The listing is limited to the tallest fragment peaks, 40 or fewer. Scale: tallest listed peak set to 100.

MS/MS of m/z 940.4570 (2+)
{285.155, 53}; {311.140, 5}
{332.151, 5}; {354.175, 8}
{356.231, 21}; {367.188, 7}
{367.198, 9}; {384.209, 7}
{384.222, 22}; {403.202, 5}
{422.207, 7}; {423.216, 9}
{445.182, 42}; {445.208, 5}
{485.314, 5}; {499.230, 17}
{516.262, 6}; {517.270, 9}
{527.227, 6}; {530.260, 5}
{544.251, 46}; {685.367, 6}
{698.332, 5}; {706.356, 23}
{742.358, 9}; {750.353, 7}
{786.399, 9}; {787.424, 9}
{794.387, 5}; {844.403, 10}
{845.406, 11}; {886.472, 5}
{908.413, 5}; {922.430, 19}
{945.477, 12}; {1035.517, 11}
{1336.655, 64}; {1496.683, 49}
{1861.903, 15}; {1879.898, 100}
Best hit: VNAVC[Carbamidomethyl]PGFIDTPWFEK - 0.99
Chemical formula: C88H126N20O24S; Neutral mass: 1878.899 Da; Residues whose order the peaks leave open: V1-A3, P6-G7, D10-T11, P12-W13, F14-K16
Peak identities:
* 423.216 = y3+
* 706.356 = y5+
* 922.430 = y7+
* 1035.517 = y8+
* 1336.655 = y11+
* 1496.683 = y12+
* 285.155 = b3+
* 384.222 = b4+
* 544.251 = b5+
* 698.332 = b7+
* 845.406 = b8+
* 367.198 = b4-NH3+
* 527.227 = b5-NH3+
* 356.231 = a4+
* 516.262 = a5+
* 1879.898 = p+
* 530.260 = int(PGFID)

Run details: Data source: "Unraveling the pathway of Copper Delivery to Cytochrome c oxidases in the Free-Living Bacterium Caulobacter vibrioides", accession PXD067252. The sample under study is from Caulobacter vibrioides NA1000. The sample: strain: NA1000; material: whole cells. Digestion enzyme: trypsin. Data acquired on timsTOF Pro.